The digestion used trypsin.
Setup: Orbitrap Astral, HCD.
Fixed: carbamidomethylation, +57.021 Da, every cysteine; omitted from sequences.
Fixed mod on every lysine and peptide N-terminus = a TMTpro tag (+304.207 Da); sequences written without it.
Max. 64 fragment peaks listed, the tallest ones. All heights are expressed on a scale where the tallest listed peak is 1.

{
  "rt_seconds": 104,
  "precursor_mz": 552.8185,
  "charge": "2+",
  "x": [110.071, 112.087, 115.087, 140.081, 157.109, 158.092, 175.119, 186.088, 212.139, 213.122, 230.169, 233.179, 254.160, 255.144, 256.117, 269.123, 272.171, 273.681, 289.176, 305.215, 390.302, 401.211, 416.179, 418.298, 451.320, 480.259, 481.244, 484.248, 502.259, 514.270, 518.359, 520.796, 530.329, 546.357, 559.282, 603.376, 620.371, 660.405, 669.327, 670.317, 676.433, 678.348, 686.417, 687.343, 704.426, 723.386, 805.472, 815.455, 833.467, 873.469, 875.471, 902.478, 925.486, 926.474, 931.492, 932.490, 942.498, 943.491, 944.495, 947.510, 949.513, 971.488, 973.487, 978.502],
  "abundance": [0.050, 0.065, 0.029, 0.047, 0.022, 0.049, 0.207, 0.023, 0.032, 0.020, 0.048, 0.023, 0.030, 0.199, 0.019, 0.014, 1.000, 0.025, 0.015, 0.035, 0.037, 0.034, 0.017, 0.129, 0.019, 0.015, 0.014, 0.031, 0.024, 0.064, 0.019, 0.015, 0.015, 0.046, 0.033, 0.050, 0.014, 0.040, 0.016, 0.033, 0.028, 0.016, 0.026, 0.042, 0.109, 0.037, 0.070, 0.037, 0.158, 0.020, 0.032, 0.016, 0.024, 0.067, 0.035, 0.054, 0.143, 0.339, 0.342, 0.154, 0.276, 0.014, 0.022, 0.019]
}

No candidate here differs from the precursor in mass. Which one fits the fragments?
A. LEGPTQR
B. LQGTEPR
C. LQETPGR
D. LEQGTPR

Answer: B, LQGTEPR. b and y ions with a match: 3 for A, 11 for B, 5 for C and 5 for D.

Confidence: 99%
Ion assignments: 272.171: y2, 175.119: y1, 255.144: y2-NH3, 833.467: b5, 418.298: b1, 704.426: b4, 805.472: a5, 112.087: R-NH3 immonium, 603.376: b3, 158.092: y1-NH3, 546.357: b2, 687.343: y6, 390.302: a1, 815.455: b5-H2O, 305.215: whole tag, 401.211: y3, 670.317: y6-NH3, 559.282: y5, 484.248: y4-H2O, 254.160: y2-H2O, 676.433: a4, 686.417: b4-H2O, 502.259: y4, 186.088: int QG, 157.109: y1-H2O, 518.359: a2, 416.179: int QGTE, 669.327: y6-H2O